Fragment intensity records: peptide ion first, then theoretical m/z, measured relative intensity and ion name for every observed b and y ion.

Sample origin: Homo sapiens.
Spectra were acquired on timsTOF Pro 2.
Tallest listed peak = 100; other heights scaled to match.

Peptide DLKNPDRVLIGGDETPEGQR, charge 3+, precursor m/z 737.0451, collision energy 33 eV
471.26 , 54.4 (b4) | 526.30 , 81.6 (b9++) | 582.84 , 100.0 (b10++) | 586.29 , 42.4 (y5) | 639.86 , 19.2 (b12++) | 683.34 , 73.6 (b6) |
687.34 , 19.2 (y6) | 697.38 , 75.2 (b13++) | 761.90 , 64.8 (b14++) | 763.90 , 62.4 (y14++) | 812.42 , 52.8 (b15++) | 816.38 , 36.8 (y7) |
869.94 , 64.8 (y16++) | 926.96 , 73.6 (y17++) | 931.41 , 50.4 (y8) | 988.43 , 39.2 (y9) | 991.01 , 98.4 (y18++) | 1045.45 , 36.0 (y10) |
1051.59 , 40.0 (b9) | 1158.54 , 40.0 (y11) | 1164.67 , 30.4 (b10) | 1623.83 , 23.2 (b15)

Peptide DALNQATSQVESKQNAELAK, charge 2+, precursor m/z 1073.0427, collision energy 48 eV
613.29 , 64.8 (b6) | 645.36 , 28.6 (y6) | 901.51 , 64.8 (y8) | 1028.50 , 11.0 (b10) | 1117.58 , 100.0 (y10) | 1431.74 , 68.1 (y13) |
1500.73 , 42.8 (b14)

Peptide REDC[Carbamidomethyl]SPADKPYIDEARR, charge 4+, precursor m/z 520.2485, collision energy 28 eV
266.15 , 36.6 (y4++) | 373.15 , 41.5 (b6++) | 380.21 , 88.6 (y6++) | 401.18 , 69.5 (b3) | 402.26 , 42.3 (y3) | 510.27 , 53.7 (y8++) |
531.30 , 17.5 (y4) | 561.21 , 24.8 (b4) | 574.31 , 60.5 (y9++) | 631.83 , 51.2 (y10++) | 646.33 , 32.9 (y5) | 648.24 , 100.0 (b5) |
667.35 , 22.8 (y11++) | 715.87 , 39.4 (y12++) | 716.83 , 37.4 (b12++) | 759.39 , 19.9 (y13++) | 759.41 , 16.3 (y6) | 774.34 , 27.2 (b13++) |
816.33 , 32.9 (b7) | 838.86 , 26.0 (b14++) | 896.92 , 32.9 (y15++) | 922.47 , 19.5 (y7) | 931.36 , 43.1 (b8) | 1019.53 , 13.8 (y8) |
1059.45 , 17.1 (b9)

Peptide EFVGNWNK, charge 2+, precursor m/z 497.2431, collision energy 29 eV
261.16 , 100.0 (y2) | 277.12 , 53.3 (b2) | 447.24 , 47.3 (y3) | 547.25 , 34.5 (b5) | 561.28 , 50.9 (y4) | 618.30 , 94.5 (y5) |
717.37 , 39.4 (y6) | 864.44 , 20.6 (y7)

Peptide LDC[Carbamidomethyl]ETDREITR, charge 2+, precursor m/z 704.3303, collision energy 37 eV
518.19 , 38.8 (b4) | 518.29 , 100.0 (y4) | 674.39 , 36.6 (y5) | 734.27 , 30.6 (b6) | 1132.49 , 32.8 (b9) | 1233.54 , 4.9 (b10)

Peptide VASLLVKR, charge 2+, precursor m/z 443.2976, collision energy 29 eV
258.14 , 61.4 (b3) | 303.21 , 48.2 (y2) | 371.23 , 7.9 (b4) | 402.28 , 32.4 (y3) | 484.31 , 49.1 (b5) | 515.37 , 65.8 (y4) |
583.38 , 72.8 (b6) | 628.45 , 100.0 (y5) | 715.48 , 92.1 (y6) | 786.52 , 69.3 (y7)

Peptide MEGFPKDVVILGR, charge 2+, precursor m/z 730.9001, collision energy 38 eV
232.14 , 76.4 (y2) | 318.11 , 89.3 (b3) | 458.31 , 100.0 (y4) | 557.38 , 28.0 (y5) | 656.45 , 54.8 (y6) | 771.47 , 70.9 (y7) |
805.35 , 51.6 (b7) | 899.57 , 48.4 (y8) | 904.42 , 58.1 (b8) | 996.62 , 78.5 (y9) | 1143.69 , 49.5 (y10) | 1200.71 , 43.0 (y11)

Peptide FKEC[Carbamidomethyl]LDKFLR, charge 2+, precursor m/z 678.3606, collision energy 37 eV
276.17 , 78.5 (b2) | 405.21 , 76.3 (b3) | 563.37 , 28.9 (y4) | 565.24 , 40.0 (b4) | 678.33 , 56.3 (b5) | 678.39 , 94.8 (y5) |
791.48 , 45.9 (y6) | 793.35 , 77.1 (b6) | 921.45 , 33.3 (b7) | 951.51 , 43.0 (y7) | 1068.52 , 25.2 (b8) | 1080.55 , 100.0 (y8) |
1181.60 , 28.1 (b9)

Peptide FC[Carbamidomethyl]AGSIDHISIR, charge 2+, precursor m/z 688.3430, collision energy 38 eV
288.20 , 100.0 (y2) | 375.24 , 39.0 (y3) | 379.14 , 70.8 (b3) | 625.38 , 80.5 (y5) | 740.40 , 68.3 (y6) | 751.31 , 41.5 (b7) |
853.49 , 40.2 (y7) | 888.37 , 81.7 (b8) | 940.52 , 75.6 (y8) | 997.54 , 79.2 (y9) | 1068.58 , 87.8 (y10)

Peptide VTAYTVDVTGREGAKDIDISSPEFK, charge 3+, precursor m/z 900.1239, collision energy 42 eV
536.27 , 10.7 (b5) | 694.34 , 73.8 (y6) | 807.42 , 61.9 (y7) | 922.45 , 47.6 (y8) | 975.00 , 66.7 (y18++) | 1032.52 , 61.9 (y19++) |
1150.56 , 59.5 (y10) | 1203.10 , 100.0 (b23++) | 1249.62 , 61.9 (y23++)